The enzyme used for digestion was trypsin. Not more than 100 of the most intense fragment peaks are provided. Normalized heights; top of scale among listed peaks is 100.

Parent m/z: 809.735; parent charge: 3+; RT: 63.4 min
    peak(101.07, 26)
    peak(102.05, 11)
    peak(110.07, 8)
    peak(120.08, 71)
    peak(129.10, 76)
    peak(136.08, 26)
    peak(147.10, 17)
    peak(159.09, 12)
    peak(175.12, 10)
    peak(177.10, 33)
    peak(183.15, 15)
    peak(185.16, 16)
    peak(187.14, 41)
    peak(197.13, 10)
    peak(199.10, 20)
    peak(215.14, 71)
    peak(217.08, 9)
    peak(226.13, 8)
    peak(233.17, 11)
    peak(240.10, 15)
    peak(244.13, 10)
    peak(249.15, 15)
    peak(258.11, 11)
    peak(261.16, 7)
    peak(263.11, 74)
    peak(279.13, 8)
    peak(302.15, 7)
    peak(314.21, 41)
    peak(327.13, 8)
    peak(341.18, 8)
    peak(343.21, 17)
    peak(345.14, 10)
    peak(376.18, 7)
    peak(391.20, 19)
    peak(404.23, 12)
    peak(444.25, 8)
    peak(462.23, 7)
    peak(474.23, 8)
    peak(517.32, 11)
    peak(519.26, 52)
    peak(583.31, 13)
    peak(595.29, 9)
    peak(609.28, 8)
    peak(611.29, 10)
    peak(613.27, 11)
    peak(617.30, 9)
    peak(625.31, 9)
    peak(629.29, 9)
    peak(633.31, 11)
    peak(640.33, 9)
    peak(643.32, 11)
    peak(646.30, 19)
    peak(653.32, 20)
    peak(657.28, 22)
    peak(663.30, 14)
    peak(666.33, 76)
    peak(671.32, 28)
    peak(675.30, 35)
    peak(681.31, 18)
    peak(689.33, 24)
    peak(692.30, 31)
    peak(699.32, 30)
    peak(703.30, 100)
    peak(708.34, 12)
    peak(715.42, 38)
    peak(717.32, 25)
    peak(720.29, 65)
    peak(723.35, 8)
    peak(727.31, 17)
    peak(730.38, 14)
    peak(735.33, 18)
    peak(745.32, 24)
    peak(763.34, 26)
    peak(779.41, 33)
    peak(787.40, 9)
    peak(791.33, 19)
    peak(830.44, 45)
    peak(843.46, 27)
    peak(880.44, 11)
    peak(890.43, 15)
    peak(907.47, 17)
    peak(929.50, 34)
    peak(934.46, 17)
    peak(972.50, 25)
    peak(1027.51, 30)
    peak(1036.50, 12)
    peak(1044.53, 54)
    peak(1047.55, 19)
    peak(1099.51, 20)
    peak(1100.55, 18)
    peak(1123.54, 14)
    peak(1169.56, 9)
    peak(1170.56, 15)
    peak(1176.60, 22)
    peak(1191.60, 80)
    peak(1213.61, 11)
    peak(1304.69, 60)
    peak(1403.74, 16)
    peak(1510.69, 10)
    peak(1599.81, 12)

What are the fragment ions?
* 101.07 = imm(Q)
* 120.08 = imm(F)
* 177.10 = a2+
* 263.11 = y2+
* 302.15 = b3+
* 391.20 = y3+
* 404.23 = int. FGAK
* 462.23 = y4+
* 519.26 = y5+
* 583.31 = int. PIKED
* 617.30 = y11-H2O++
* 666.33 = y6+
* 715.42 = y7-CH4SO+
* 730.38 = int. PIKEDF
* 779.41 = y7+
* 787.40 = b7+
* 890.43 = y8-NH3+
* 907.47 = y8+
* 934.46 = b8+
* 1036.50 = y9+
* 1047.55 = b9+
* 1123.54 = y10+
* 1176.60 = b10+

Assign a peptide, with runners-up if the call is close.
GFPIKEDFLEQSEQLFGAKPM[Oxidation] (probable); alternatively GFPIKEDFLEQSEQLFGAKP[Oxidation]M (unlikely)